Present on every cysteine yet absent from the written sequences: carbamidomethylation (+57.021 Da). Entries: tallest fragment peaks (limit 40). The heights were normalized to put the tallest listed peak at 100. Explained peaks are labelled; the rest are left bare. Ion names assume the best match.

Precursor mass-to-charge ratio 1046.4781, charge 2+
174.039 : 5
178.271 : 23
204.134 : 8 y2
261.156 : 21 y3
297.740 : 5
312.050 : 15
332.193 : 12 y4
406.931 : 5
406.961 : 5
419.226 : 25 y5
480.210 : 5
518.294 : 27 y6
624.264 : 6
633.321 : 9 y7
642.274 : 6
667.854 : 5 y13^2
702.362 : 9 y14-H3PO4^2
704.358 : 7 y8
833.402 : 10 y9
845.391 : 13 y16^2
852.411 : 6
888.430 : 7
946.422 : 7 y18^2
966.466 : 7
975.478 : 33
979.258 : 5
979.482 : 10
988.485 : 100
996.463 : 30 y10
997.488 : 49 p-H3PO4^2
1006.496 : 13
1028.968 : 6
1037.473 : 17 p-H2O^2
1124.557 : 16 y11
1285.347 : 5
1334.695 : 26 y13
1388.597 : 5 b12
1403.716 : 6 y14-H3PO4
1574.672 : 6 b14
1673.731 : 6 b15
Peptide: LSSDSTS(ph)PIKYEADVSAGGK - very high, 98%
Mods: phosphorylation on S7; Intensity explained: 54%; Bonds covered: 13 of 19; Observed mass: 2090.942 Da; Order taken from the database: L1-S2, S3-D4, S5-S7, P8-I9, G19-K20

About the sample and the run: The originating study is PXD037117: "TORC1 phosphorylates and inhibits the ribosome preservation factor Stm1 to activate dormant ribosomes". The study's record names Saccharomyces cerevisiae and Homo sapiens. Sample conditions: extract: phosphopeptides (Fe(III)-IMAC enrichment). Measurements were performed with Orbitrap Fusion Lumos as the instrument.